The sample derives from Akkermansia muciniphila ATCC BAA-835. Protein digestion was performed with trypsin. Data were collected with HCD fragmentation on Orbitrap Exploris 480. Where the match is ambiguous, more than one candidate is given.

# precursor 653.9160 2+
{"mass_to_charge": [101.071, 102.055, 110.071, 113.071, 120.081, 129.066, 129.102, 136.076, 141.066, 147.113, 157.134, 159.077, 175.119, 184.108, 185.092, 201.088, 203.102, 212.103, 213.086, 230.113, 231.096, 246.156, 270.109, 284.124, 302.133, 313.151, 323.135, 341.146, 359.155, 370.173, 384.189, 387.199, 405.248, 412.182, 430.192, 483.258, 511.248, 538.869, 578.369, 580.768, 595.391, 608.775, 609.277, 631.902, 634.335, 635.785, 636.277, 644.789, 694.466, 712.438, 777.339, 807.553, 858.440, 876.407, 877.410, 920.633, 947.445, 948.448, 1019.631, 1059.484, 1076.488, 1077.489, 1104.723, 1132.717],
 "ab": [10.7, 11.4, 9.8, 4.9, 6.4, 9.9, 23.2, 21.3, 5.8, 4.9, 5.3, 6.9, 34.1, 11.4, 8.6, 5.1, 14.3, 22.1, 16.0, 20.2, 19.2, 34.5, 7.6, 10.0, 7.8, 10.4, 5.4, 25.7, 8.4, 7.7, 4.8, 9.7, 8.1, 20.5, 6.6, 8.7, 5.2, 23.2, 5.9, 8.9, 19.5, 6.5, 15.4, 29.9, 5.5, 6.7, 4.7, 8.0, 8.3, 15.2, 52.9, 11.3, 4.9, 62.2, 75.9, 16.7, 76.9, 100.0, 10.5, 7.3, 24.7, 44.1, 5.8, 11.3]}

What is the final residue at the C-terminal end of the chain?
Arginine (R)

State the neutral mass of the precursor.
The value is 1305.817 Da, the product of (m/z − 1.00728) and 2.

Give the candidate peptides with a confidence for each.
{"TERIIVPPIIR": "99%"}

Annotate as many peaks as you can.
y_1+: 175.119
y_9++: 538.869
y_5+: 595.391
b_2+: 231.096
y_8+: 920.633
b_2-H2O+: 213.086
b_6+: 712.438
a_2+: 203.102
immonium E: 102.055
y_7+: 807.553
b_10+: 1132.717
b_9+: 1019.631
b_3+: 387.199
b_4-NH3+: 483.258
y_6+: 694.466
b_7++: 405.248
b_3-NH3+: 370.173
y_5-NH3+: 578.369
a_10+: 1104.723

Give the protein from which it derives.
Uncharacterized protein (Amuc_1426, B2UKX5), residues 230 to 240.